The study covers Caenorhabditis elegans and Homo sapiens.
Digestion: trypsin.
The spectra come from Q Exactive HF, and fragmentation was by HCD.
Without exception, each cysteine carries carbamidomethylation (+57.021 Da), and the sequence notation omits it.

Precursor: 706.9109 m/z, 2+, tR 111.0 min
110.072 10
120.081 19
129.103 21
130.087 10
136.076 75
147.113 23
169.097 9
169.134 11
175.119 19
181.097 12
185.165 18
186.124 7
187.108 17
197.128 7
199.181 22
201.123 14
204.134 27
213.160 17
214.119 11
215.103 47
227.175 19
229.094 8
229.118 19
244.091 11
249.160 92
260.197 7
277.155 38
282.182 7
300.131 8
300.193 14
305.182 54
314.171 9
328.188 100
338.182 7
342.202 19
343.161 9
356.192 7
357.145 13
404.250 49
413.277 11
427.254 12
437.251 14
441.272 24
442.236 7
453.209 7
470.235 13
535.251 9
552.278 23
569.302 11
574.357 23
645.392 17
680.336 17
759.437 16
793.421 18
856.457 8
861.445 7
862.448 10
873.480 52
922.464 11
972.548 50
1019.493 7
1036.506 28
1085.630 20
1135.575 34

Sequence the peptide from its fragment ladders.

A neutral mass of 1411.807 Da follows from the precursor at m/z 706.9109 with charge 2+.

y ladder as read from the C-terminus, with water plus a proton (19.018) as the base:
y1 147.113: +128.095 = K
y2 204.134: +57.021 = G
y3 305.182: +101.048 = T
y4 404.250: +99.068 = V
y6 574.357: +170.107 = perhaps A + V, or G + L/I (order unknown)
y7 645.392: +71.035 = A
y8 759.437: +114.045 = N
y9 873.480: +114.043 = N
y10 972.548: +99.068 = V
y11 1085.630: +113.082 = L/I
End of the y ladder to MH+: 327.18 = a gap that this step does not resolve

Take a proton (1.007) as the start and read the b series from the N-terminus:
b2 215.103: +214.096 = perhaps D + V (order unknown)
b3 328.188: +113.085 = L/I
b4 441.272: +113.084 = L/I

Together the steps give [214.096]LLVNNA[170.107]VTGK, with each open stretch written as its mass. I and L are not distinguished.

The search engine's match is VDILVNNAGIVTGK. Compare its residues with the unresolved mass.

The gap of 214.096 is VD, calculated 214.095.
The gap of 170.107 is GI, calculated 170.106.
Calculated mass 1411.803 Da; observed 1411.807 Da.

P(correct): 0.99
Labelled peaks: 328.188: b3, 305.182: y3, 873.480: y9, 972.548: y10, 404.250: y4, 215.103: b2, 204.134: y2, 441.272: b4, 574.357: y6, 147.113: y1, 199.181: internal IL-CO, 129.103: y1-H2O, 1085.630: y11, 227.175: internal IL, 342.202: internal DIL, 229.118: internal DI, 185.165: internal LV-CO, 213.160: internal LV, 187.108: a2, 645.392: y7, 759.437: y8, 201.123: internal VT, 300.193: a3, 214.119: internal VN, 413.277: a4, 130.087: y1-NH3, 856.457: y9-NH3, 300.131: internal NNA, 229.094: internal NN, 356.192: internal NAGI, 186.124: y2-H2O